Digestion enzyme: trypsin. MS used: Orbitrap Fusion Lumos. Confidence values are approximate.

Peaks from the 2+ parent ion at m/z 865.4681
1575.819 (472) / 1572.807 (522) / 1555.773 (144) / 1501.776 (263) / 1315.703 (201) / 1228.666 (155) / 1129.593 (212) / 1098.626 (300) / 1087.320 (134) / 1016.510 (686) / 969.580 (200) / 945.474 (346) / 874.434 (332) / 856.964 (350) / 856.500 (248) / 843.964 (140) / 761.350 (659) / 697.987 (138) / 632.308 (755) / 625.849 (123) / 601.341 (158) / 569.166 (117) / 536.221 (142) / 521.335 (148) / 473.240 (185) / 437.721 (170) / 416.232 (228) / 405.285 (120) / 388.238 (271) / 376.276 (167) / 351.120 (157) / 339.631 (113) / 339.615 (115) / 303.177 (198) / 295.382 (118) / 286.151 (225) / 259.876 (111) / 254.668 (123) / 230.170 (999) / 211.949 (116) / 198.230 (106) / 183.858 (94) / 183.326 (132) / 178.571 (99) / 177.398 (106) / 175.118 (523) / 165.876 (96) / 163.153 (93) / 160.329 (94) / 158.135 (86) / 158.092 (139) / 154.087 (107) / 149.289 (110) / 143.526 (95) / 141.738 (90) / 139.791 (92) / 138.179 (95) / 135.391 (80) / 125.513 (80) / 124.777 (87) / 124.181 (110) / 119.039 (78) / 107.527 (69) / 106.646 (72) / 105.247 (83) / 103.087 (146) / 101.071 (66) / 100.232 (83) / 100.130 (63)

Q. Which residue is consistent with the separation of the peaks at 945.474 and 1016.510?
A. Measured gap 71.036 versus residue mass 71.037: a match to alanine (A).

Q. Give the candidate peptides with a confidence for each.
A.
* [+229.1629]-GETDELAALVAQQR | 0.99

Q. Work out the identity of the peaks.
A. 101.071 = Imm-Q | 158.092 = y1-17 | 175.118 = y1 | 230.170 = whole tag | 286.151 = y2-17 | 303.177 = y2 | 388.238 = a2 | 416.232 = b2 | 601.341 = y5 | 632.308 = b4 | 761.350 = b5 | 856.500 = y8 | 874.434 = b6 | 945.474 = b7 | 969.580 = y9 | 1016.510 = b8 | 1098.626 = y10 | 1129.593 = b9 | 1228.666 = b10

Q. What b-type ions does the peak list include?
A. b2, b4, b5, b6, b7, b8, b9 and b10.

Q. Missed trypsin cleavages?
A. Missed sites: 0.

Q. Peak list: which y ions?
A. y1, y2, y5, y8, y9 and y10.

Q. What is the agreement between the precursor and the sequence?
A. By calculation the m/z is 865.4677, which means an error of +0.4 ppm.